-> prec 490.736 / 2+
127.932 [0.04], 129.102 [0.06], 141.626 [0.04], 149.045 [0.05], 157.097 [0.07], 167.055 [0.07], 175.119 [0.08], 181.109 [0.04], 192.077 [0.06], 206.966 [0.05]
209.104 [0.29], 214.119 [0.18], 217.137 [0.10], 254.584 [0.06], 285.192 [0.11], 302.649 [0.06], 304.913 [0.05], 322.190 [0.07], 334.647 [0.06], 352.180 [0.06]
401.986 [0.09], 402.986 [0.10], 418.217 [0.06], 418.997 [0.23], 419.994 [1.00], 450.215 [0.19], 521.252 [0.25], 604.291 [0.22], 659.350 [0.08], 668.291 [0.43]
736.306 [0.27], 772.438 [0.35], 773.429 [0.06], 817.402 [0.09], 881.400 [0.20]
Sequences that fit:
#1 VGGVM(ox)AGMSR | 0.99
Mods: oxidation on M5; Formula: C38H69N13O13S2; Calculated monoisotopic mass: 979.4579 Da; Explained intensity: 36%; Bond coverage: 7 of 9; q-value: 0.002; Source protein: Aminopeptidase W07G4.4 (LOC113506144, A0A7E5WVD4); Position in protein: 276-285; Protein's organism: Trichoplusia ni; Order not shown by the fragments: G7-S9
Peak assignments:
a2: 129.102
b2: 157.097
y1: 175.119
b3: 214.119
y6-CH4SO^2+: 302.649
y6^2+: 334.647
y4: 450.215
y5: 521.252
y6-CH4SO: 604.291
y6: 668.291
y9-CH4SO: 817.402
y9: 881.400

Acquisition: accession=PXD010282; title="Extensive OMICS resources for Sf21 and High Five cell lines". Species in the dataset: Spodoptera frugiperda and Trichoplusia ni. Sample details: strain: High Five; material: cells; extract: tryptic peptides, high pH reversed-phase prefractionated; method: MaxQuant Andromeda peak list, HCD FTMS. For digestion, trypsin was used. Charge deconvolution was applied to those fragments whose charge was readable.